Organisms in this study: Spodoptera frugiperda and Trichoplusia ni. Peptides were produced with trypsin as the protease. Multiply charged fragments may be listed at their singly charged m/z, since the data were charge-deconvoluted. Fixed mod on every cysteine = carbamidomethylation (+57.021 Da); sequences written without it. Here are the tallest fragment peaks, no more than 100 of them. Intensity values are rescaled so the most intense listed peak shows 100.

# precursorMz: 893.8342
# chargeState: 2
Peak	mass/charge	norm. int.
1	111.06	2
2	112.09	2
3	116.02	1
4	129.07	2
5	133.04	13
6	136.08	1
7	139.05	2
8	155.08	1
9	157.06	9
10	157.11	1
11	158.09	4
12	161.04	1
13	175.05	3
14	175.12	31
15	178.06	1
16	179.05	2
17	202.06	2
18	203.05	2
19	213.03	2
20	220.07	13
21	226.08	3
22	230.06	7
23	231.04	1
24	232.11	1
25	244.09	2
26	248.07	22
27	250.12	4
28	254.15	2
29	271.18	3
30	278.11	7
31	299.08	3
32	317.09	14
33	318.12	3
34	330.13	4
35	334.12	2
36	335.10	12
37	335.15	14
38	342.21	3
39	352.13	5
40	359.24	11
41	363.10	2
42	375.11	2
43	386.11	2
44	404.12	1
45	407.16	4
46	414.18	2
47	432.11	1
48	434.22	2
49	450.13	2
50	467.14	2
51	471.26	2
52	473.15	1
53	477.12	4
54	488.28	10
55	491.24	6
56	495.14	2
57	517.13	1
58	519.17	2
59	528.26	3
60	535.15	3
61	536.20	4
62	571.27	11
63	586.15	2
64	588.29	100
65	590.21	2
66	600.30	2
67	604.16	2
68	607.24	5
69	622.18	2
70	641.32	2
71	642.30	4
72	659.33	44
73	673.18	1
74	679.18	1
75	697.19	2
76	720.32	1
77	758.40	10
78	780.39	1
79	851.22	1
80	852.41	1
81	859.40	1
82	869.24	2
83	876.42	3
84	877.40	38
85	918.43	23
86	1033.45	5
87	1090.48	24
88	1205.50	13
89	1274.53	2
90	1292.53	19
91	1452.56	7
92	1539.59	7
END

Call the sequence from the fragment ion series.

Precursor m/z 893.8342, charge 2+, neutral mass 1785.654 Da.

In the y series, reading runs from the C-terminus and begins at water plus a proton (19.018):
y1 175.12: +156.10 = R
y2 335.15: +160.03 = C(+57.02)
y3 434.22: +99.07 = V
y4 491.24: +57.02 = G
y5 588.29: +97.05 = P
y6 659.33: +71.04 = A
y7 758.40: +99.07 = V
y8 918.43: +160.03 = C(+57.02)
y9 1033.45: +115.02 = D
y10 1090.48: +57.03 = G
y11 1205.50: +115.02 = perhaps D
y12 1292.53: +87.03 = S
y13 1452.56: +160.03 = C(+57.02)
y14 1539.59: +87.03 = S
From the last y ion up to MH+: 247.07 = a gap (could be C(+57.02) + S, in either order)

b-ion series, N-terminus onward, starting at 1.007 (a proton):
b2 248.07: +247.06 = a gap (could be C(+57.02) + S, in either order)
b3 335.10: +87.03 = S
b4 495.14: +160.04 = C(+57.02)
b6 697.19: +202.05 = a gap (could be D + S, in either order)
b8 869.24: +172.05 = a gap (could be D + G, in either order)

Result: {247.06}SCS{115.02}GDCVAPGVCR, incomplete where a mass is shown.

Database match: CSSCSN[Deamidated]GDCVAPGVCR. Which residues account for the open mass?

247.06 = C[Carbamidomethyl]S (calculated 247.063)
115.02 = N[Deamidated] (calculated 115.027)
Its calculated mass is 1785.654 Da, and the precursor gives 1785.654.

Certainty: 0.99
Interpreted peaks:
m/z 588.29: y5
m/z 659.33: y6
m/z 175.12: y1
m/z 1090.48: y10
m/z 918.43: y8
m/z 248.07: b2
m/z 1292.53: y12
m/z 317.09: b3-H2O
m/z 335.15: y2
m/z 133.04: a1
m/z 220.07: a2
m/z 1205.50: y11
m/z 335.10: b3
m/z 571.27: y5-NH3
m/z 758.40: y7
m/z 1452.56: y13
m/z 1539.59: y14
m/z 230.06: b2-H2O
m/z 491.24: y4
m/z 1033.45: y9
m/z 642.30: y6-NH3
m/z 158.09: y1-NH3
m/z 477.12: b4-H2O
m/z 318.12: y2-NH3
m/z 450.13: int. SCSN[Deamidated]
m/z 363.10: int. CSN[Deamidated]
m/z 869.24: b8
m/z 495.14: b4
m/z 112.09: imm(R-NH3)
m/z 697.19: b6
m/z 1274.53: y12-H2O
m/z 434.22: y3
m/z 414.18: int. PGVC
m/z 254.15: int. PGV
m/z 375.11: int. SN[Deamidated]GD
m/z 467.14: a4
m/z 157.11: y1-H2O
m/z 851.22: b8-H2O
m/z 155.08: int. PG
m/z 679.18: b6-H2O